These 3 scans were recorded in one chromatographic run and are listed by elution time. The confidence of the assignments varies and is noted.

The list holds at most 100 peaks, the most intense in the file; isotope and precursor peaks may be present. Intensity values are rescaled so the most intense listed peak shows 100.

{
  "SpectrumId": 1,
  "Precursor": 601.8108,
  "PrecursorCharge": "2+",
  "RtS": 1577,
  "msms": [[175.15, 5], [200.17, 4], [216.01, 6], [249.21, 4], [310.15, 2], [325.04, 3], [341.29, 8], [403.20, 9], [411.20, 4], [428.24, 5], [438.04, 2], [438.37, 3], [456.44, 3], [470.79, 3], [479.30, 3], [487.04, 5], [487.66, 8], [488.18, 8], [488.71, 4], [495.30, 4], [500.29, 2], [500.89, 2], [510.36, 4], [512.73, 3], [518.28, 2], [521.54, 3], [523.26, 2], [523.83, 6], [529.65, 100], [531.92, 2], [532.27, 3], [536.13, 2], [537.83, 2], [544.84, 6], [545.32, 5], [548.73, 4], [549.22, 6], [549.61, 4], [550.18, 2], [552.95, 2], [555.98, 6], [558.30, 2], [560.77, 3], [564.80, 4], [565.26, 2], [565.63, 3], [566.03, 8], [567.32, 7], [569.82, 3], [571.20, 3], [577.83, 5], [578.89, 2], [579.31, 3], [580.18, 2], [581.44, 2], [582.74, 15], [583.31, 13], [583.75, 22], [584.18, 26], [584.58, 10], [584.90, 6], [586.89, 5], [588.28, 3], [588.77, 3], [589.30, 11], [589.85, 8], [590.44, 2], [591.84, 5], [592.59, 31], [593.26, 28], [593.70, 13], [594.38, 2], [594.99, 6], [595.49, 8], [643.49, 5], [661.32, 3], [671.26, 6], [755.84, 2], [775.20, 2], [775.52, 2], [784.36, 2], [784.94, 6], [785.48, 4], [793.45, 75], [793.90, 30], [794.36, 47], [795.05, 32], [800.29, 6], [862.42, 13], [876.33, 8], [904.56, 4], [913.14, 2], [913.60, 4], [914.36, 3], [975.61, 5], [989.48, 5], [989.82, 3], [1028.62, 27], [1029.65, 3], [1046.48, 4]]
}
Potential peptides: {"GRLSQEEIDR": "likely"}
Assignments: 175.15 -> y1 | 310.15 -> b3-NH3 | 403.20 -> y3 | 532.27 -> y4 | 592.59 -> precursor-H2O^2 | 661.32 -> y5 | 671.26 -> b6 | 800.29 -> b7 | 876.33 -> y7 | 913.60 -> b8 | 989.48 -> y8 | 1028.62 -> b9 | 1029.65 -> b9+i

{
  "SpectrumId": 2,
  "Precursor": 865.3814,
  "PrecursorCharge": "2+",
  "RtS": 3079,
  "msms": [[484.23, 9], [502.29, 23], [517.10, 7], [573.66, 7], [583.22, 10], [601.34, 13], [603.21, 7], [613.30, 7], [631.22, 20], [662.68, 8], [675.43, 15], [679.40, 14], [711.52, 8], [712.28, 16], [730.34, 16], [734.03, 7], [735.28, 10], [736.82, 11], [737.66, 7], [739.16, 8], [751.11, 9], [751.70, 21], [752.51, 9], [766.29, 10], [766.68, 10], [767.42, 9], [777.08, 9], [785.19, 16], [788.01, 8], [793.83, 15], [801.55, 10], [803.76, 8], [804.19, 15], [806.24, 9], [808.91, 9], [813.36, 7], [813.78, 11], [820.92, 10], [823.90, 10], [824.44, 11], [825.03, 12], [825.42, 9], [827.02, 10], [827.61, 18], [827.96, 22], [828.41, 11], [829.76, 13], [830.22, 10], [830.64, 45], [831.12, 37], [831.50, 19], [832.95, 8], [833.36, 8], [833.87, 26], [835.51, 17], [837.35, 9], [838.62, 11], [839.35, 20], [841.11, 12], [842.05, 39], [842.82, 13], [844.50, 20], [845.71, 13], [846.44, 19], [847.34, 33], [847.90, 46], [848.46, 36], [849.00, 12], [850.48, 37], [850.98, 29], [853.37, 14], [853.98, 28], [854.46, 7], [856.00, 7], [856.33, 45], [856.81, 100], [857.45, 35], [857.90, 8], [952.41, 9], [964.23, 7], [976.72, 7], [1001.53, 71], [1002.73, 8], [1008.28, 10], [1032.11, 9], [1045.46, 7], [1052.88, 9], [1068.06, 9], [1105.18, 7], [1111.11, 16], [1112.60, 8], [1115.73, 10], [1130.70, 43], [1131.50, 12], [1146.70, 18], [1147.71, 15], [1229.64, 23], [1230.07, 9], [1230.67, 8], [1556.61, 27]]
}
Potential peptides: unknown

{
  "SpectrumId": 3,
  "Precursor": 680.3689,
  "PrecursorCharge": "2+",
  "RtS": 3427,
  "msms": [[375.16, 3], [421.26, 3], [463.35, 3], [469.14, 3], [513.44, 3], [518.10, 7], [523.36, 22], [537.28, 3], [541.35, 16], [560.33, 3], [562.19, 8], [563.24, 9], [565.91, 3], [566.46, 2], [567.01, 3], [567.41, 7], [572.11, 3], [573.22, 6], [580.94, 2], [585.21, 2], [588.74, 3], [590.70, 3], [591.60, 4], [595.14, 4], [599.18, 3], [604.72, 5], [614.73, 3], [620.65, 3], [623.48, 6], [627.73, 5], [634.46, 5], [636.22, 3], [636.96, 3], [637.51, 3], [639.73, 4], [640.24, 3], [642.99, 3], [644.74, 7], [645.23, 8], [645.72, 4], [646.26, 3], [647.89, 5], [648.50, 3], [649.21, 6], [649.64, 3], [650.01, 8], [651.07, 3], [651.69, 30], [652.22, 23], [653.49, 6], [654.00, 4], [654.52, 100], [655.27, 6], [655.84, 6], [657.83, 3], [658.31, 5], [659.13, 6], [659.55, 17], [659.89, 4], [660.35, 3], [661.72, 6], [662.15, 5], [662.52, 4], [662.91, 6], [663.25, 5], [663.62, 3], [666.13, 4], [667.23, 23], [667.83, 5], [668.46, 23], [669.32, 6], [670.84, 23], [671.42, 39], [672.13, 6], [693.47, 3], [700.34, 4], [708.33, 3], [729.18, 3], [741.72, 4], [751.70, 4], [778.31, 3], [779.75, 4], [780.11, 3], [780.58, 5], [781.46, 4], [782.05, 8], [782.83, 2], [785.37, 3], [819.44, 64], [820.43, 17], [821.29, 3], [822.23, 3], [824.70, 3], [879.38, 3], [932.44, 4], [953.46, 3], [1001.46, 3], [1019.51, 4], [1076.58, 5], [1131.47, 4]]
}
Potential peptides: {"GLLGSIPDNAFQK": "toss-up"}
Assignments: 523.36 -> b6-H2O | 541.35 -> b6 | 651.69 -> y12^2 | 671.42 -> precursor-H2O^2 | 819.44 -> y7 | 820.43 -> y7+i | 932.44 -> y8 | 1019.51 -> y9 | 1076.58 -> y10

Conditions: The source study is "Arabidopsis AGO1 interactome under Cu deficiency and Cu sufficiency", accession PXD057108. The sample under study is from Arabidopsis thaliana. The study searches for proteins interacting with ARGONAUTE 1 (AGO1) in Arabidopsis seedlings grown under copper deficiency or copper sufficiency. Twin-Strep-tagged AGO1 complexes from independent transgenic lines were affinity purified and identified by tandem MS, with a TST-GFP line as a control for nonspecific binding. Seedlings grown 12 days on Cu-sufficient or Cu-deficient plates; TST-AGO1 complexes purified on Strep-Tactin XT; short SDS-PAGE, in-gel trypsin digestion, C18 desalting; nanoLC C18 60 min gradient, Orbitrap Fusion positive DDA Top50 with CID ion-trap MS/MS. Digest: trypsin. Acquisition: CID on Orbitrap Fusion. MS2 resolution: low (0.5 m/z tolerance).